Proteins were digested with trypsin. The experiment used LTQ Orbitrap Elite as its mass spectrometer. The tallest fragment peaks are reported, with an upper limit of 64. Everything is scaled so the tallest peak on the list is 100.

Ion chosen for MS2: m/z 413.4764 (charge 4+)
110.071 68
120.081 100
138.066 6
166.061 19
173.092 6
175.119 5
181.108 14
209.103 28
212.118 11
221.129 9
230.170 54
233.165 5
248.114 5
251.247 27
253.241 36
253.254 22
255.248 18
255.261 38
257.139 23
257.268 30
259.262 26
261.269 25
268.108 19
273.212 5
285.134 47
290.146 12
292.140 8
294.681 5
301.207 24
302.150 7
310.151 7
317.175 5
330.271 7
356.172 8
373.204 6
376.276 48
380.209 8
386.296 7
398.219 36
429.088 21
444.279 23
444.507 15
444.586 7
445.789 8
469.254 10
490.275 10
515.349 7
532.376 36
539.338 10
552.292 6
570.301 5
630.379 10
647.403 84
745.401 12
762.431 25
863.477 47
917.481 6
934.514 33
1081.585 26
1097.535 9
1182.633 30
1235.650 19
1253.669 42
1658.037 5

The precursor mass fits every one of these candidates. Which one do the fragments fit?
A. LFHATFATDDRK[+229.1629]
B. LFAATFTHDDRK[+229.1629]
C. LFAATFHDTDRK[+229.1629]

Select A (LFHATFATDDRK[+229.1629]).

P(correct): 99%
Identified fragments:
m/z 376.276: y1
m/z 532.376: y2
m/z 647.403: y3
m/z 762.431: y4
m/z 863.477: y5
m/z 934.514: y6
m/z 1081.585: y7
m/z 1182.633: y8
m/z 1253.669: y9
m/z 398.219: b3
m/z 469.254: b4
m/z 570.301: b5
m/z 515.349: y2-NH3
m/z 630.379: y3-NH3
m/z 745.401: y4-NH3
m/z 373.204: y4-NH3^2+
m/z 917.481: y6-NH3
m/z 1235.650: y9-H2O
m/z 380.209: b3-H2O
m/z 552.292: b5-H2O
m/z 233.165: a2
m/z 173.092: AT internal
m/z 181.108: HA-CO internal
m/z 209.103: HA internal
m/z 257.139: FH-CO internal
m/z 285.134: FH internal
m/z 292.140: HAT-H2O internal
m/z 310.151: HAT internal
m/z 356.172: FHA internal
m/z 110.071: immonium H
m/z 120.081: immonium F
m/z 230.170: whole tag